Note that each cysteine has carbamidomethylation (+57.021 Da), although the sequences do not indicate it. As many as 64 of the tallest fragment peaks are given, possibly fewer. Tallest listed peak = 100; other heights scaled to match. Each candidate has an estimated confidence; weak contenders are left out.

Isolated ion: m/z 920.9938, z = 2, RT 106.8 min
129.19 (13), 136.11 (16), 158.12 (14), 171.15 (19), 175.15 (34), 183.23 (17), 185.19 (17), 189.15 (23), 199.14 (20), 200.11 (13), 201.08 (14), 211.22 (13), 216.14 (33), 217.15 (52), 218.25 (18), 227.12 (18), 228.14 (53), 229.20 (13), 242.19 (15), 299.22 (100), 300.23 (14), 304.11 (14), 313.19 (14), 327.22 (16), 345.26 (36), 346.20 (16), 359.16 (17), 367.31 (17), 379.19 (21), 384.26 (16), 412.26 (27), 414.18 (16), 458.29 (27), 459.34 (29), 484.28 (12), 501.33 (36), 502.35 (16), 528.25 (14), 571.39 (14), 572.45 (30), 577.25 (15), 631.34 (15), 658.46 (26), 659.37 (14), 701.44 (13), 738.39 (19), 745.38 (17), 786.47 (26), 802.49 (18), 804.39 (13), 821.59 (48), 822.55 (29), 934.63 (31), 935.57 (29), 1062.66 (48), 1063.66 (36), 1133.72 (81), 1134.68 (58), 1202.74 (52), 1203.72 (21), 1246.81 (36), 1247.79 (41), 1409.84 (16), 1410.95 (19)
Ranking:
1. SESQYLAQLYSIIGIR	0.99
Chemical formula: C83H133N21O26; Precursor error: -0.0 ppm; Intensity explained: 44%; Measured neutral mass: 1839.973 Da
Ion assignments: imm. Y = 136.11, y1-NH3 = 158.12, y1 = 175.15, a2 = 189.15, b2-H2O = 199.14, b2 = 217.15, b3 = 304.11, y3-H2O = 327.22, y3 = 345.26, b4-H2O = 414.18, y4 = 458.29, y5 = 571.39, b5-H2O = 577.25, y6 = 658.46, y6 isotope = 659.37, y7 = 821.59, y7 isotope = 822.55, y8 = 934.63, y9 = 1062.66, y9 isotope = 1063.66, y10 = 1133.72, y10 isotope = 1134.68, y11 = 1246.81, y12 = 1409.84

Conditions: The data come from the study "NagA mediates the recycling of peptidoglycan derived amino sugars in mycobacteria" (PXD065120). The sample was taken from Mycolicibacterium smegmatis. Sample conditions: material: whole cells; medium: Middlebrook 7H9; time: mid-exponential phase (OD600 0.8); genotype: wild type. Digestion: trypsin. Note that the instrument was Orbitrap Fusion. Fragment masses are of low resolution, good to about 0.5 m/z.